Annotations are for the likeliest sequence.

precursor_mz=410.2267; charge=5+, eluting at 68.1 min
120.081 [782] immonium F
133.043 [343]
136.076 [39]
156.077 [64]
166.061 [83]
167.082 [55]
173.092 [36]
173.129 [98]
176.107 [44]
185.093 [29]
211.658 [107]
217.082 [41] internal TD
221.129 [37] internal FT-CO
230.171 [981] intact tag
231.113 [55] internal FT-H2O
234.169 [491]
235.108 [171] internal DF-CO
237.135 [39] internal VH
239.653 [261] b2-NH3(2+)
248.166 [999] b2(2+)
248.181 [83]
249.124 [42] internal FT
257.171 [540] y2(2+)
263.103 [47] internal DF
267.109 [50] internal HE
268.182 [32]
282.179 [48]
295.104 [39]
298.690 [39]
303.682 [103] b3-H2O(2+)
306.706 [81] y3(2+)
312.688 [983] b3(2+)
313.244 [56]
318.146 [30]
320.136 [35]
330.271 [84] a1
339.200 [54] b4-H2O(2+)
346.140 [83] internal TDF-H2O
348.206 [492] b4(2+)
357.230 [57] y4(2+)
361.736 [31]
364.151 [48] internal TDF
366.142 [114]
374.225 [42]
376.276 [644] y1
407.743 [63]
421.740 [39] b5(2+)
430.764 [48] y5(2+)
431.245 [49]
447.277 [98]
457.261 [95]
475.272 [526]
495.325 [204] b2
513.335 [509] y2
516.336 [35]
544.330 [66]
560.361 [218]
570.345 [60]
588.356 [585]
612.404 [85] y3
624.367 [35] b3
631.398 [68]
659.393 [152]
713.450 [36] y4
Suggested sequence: K(tmt)HEAFETDFTVHK(tmt) - 65%; alternatively (tmt)-KHEAFETDFTVHK(tmt) - 30%
Protein match: Spectrin alpha chain, non-erythrocytic 1 (Sptan1, P16546) | Taxon: Mus musculus

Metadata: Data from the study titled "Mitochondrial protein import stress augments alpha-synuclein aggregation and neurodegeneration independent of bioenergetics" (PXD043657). The sample comes from Mus musculus. The sample: material: spinal cord, Triton X-100 insoluble fraction; extract: 0.5% Triton X-100 insoluble fraction. Enzymatic digestion was performed using trypsin. Note that the instrument was Orbitrap Fusion Lumos.